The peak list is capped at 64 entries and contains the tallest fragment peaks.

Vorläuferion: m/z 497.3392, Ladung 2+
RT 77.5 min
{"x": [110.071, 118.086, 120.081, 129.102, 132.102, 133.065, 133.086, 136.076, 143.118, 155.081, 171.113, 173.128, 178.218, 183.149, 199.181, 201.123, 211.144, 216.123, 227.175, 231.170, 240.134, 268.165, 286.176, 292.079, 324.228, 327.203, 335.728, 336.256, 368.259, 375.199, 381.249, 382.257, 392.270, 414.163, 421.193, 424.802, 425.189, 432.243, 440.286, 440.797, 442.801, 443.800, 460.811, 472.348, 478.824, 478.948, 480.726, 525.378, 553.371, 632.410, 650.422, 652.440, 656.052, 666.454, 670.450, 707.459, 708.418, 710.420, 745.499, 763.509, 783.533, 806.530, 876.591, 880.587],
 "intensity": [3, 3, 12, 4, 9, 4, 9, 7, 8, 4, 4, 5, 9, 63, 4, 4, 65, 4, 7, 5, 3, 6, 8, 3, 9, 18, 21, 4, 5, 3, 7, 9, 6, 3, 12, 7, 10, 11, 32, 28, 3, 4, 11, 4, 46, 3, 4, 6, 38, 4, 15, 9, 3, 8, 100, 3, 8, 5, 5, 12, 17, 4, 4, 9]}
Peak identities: 118.086: y1; 231.170: y2; 472.348: y4; 670.450: y6; 335.728: y6(2+); 783.533: y7; 392.270: y7(2+); 880.587: y8; 440.797: y8(2+); 211.144: b2; 324.228: b3; 650.422: b6; 763.509: b7; 382.257: b7(2+); 876.591: b8; 652.440: y6-H2O; 632.410: b6-H2O; 745.499: b7-H2O; 183.149: a2; 199.181: internal IL-CO; 227.175: internal IL; 327.203: internal PTK; 440.286: internal LPTK; 553.371: internal PTKIL
Plausible peptides: {"IPLPTKILV": "99%"}
Modified residues: none
Precursor error: +0.4 ppm
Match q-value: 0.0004
Protein: Large ribosomal subunit protein uL11m (MRPL11, Q9Y3B7)
Position in protein: 64-72
Taxon: Homo sapiens
Observed mass: 992.664 Da

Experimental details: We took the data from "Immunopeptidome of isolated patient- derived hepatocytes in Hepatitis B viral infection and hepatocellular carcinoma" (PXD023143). Material from Homo sapiens was analysed. Conditions of this sample: extract: HLA-I bound peptides (immunoprecipitation). No protease step here; the peptides were measured undigested. MS2 spectra: HCD, acquired on Orbitrap Fusion Lumos.